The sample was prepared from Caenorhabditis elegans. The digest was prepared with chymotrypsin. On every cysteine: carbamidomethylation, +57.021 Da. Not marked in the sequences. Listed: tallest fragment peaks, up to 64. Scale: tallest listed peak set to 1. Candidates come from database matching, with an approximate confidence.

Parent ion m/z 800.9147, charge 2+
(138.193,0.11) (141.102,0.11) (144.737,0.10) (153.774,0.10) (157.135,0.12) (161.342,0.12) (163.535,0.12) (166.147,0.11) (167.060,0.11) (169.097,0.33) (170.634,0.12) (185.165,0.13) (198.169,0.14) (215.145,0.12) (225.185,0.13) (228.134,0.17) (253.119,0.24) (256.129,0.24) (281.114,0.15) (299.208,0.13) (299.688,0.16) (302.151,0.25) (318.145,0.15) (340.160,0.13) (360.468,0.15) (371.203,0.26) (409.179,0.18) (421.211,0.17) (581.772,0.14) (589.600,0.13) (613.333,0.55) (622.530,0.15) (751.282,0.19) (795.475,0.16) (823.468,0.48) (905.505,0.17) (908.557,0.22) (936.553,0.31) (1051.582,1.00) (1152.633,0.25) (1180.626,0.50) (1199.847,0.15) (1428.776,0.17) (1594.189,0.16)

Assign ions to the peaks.
y2 (253.119), PAS internal (256.129), b3 (371.203), y4 (421.211), b5 (613.333), a7 (795.475), b7 (823.468), a8 (908.557), b8 (936.553), b9 (1051.582), a10 (1152.633), b10 (1180.626)

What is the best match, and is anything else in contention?
RVDIEPIIDEPASF
Reliability: 99%

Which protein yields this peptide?
Amyloid-beta-like protein (apl-1, Q10651), residues 587 to 600.

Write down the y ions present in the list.
y2 and y4.

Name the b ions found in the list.
b3, b5, b7, b8, b9 and b10.

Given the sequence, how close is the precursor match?
The m/z calculates to 800.9145, so the error is +0.3 ppm.